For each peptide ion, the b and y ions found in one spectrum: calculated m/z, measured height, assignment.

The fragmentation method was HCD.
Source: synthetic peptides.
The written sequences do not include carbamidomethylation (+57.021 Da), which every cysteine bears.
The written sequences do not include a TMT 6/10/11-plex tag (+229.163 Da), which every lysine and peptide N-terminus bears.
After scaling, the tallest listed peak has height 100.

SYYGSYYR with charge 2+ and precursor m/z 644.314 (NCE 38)
175.119;100 = y1
317.202;40 = b1
338.182;9 = y2
480.266;33 = b2
501.246;5 = y3
588.278;4 = y4
643.329;22 = b3
645.299;23 = y5
700.350;34 = b4
787.382;78 = b5
808.362;20 = y6
950.446;39 = b6
971.426;21 = y7
1113.509;18 = b7

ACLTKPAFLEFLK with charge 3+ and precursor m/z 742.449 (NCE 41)
301.207;21 = b1
376.276;100 = y1
461.238;29 = b2
489.360;30 = y2
516.817;34 = b5^2+
574.322;15 = b3
600.862;29 = b7^2+
636.428;31 = y3
674.397;34 = b8^2+
675.370;20 = b4
730.939;11 = b9^2+
765.471;22 = y4
795.460;37 = b10^2+
868.994;10 = b11^2+
878.555;17 = y5
1025.623;15 = y6
1096.660;6 = y7
1193.713;31 = y8

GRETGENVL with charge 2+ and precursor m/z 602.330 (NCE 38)
132.102;6 = y1
231.170;7 = y2
337.195;3 = b4^2+
365.706;3 = b5^2+
430.227;35 = b6^2+
443.293;2 = b2
474.256;3 = y4
487.249;100 = b7^2+
536.783;24 = b8^2+
572.335;2 = b3
730.405;1 = b5
859.447;5 = b6
973.490;13 = b7